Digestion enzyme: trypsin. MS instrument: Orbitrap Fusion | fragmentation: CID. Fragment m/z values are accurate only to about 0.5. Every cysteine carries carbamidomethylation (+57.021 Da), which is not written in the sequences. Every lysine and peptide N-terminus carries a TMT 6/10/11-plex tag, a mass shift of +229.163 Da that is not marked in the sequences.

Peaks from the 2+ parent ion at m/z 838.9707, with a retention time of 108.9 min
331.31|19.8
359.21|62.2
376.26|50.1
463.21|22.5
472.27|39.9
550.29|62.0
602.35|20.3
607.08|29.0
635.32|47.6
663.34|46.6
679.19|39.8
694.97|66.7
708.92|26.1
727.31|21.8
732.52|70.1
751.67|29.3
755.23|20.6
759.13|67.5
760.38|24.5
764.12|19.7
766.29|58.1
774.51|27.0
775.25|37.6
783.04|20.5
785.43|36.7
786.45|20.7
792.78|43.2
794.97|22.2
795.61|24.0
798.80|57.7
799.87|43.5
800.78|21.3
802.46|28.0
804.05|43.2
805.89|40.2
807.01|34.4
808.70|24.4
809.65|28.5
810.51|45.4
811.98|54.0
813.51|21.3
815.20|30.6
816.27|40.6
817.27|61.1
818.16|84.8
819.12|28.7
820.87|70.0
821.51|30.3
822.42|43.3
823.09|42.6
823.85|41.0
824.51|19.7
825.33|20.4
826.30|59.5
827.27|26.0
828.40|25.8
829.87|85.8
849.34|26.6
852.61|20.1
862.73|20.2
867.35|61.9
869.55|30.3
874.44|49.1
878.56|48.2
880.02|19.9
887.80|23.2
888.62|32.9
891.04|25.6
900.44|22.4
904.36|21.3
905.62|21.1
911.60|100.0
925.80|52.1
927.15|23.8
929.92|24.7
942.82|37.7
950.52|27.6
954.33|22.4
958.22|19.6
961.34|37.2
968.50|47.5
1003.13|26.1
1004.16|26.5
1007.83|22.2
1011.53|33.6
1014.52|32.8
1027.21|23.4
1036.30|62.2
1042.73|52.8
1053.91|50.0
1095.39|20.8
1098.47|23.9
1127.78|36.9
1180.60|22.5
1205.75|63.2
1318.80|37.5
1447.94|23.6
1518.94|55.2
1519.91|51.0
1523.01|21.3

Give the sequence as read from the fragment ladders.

The neutral mass of the precursor (m/z 838.9707, 2+) is 1675.927 Da.

The y series is read from the C-terminus and starts from water plus a proton (19.018):
y1 376.26: +357.24 = K(+229.16)
y2 463.21: +86.95 = S
y3 550.29: +87.08 = S
y4 663.34: +113.05 = L/I
y5 810.51: +147.17 = F
y6 911.60: +101.09 = T
y7 1042.73: +131.13 = M
y8 1205.75: +163.02 = Y
y9 1318.80: +113.05 = L/I
Subtracting the last y ion from MH+: 358.13 = E with the terminal +229.16

b fragments, read from the N-terminus, starting with one proton (1.007):
b1 359.21: +358.20 = E with the terminal +229.16
b2 472.27: +113.06 = L/I
b3 635.32: +163.05 = Y
b4 766.29: +130.97 = M
b5 867.35: +101.06 = T
b6 1014.52: +147.17 = F
b7 1127.78: +113.26 = L/I
Final b -> MH+ less water: 531.14 = a gap, left open

EIYMTFLSSK matches; calculated mass 1675.926 Da. The ladders do not distinguish L from I.

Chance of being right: 99%
Annotation:
a1	331.31
b1	359.21
y1	376.26
y2	463.21
b2	472.27
y3	550.29
b3	635.32
y4	663.34
b4	766.29
y5	810.51
parent-H2O++	829.87
b5-H2O	849.34
b5	867.35
y6	911.60
b6	1014.52
y7	1042.73
b7	1127.78
y8	1205.75
y9	1318.80